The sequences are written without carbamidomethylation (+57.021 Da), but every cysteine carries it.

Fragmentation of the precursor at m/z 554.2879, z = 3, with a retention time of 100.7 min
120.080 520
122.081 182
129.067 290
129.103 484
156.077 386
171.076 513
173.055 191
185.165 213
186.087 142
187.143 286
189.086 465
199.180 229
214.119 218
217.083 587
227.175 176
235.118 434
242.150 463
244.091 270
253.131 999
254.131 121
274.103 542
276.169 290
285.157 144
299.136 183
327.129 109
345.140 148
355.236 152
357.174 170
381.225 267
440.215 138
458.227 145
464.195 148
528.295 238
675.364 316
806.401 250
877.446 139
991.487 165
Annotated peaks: 120.08 [imm F], 129.07 [int. GA], 156.08 [y1], 173.06 [int. DG], 186.09 [int. NA], 189.09 [a2], 199.18 [int. LL-CO], 214.12 [int. VN], 217.08 [b2], 227.18 [int. LL], 235.12 [y2-H2O], 242.15 [int. GAL], 244.09 [int. DGA], 253.13 [y2], 274.10 [b3], 276.17 [int. FK], 285.16 [int. VNA], 327.13 [b4-H2O], 345.14 [b4], 355.24 [int. GALL], 381.23 [y3], 440.22 [b5-H2O], 458.23 [b5], 464.20 [int. NAMF], 528.30 [y4], 675.36 [y5], 806.40 [y6], 877.45 [y7], 991.49 [y8]
Leading candidate: TDGALLVNAMFFKPH (confidence 99%)
Precursor error: -1.5 ppm
Bonds covered: 12 of 14
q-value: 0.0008
Organism: Rattus norvegicus
Observed mass: 1659.842 Da
Termini: one end was not made by the enzyme
Residues the ladder does not order: T1-D2, L6-V7

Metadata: The sample was obtained from Rattus norvegicus. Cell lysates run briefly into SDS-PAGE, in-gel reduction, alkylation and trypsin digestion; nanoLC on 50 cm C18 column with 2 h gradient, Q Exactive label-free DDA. Enzyme used for proteolysis: trypsin. MS/MS acquired on Q Exactive.